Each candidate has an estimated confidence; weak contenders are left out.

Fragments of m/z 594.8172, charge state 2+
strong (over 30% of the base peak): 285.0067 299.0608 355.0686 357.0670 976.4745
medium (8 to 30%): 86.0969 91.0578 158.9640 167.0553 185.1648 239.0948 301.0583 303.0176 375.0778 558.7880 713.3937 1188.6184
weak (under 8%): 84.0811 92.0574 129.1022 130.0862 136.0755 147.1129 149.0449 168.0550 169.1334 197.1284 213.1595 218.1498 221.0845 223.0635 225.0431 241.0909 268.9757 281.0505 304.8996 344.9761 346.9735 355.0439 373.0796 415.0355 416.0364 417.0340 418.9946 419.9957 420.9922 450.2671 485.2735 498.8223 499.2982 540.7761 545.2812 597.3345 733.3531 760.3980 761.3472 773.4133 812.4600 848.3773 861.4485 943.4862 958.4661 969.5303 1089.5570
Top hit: no peptide assigned

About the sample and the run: Sample species: Nitrososphaera viennensis EN76. Sample conditions: strain: EN76; material: membrane fraction; medium: freshwater medium with ammonium chloride and pyruvate; setting: continuous bioreactor culture; extract: n-dodecyl-beta-D-maltoside solubilised membrane proteins, gel bands. enzyme=trypsin. The instrument used was Q Exactive HF. The software merged each recognised isotope cluster into one peak at charge 1.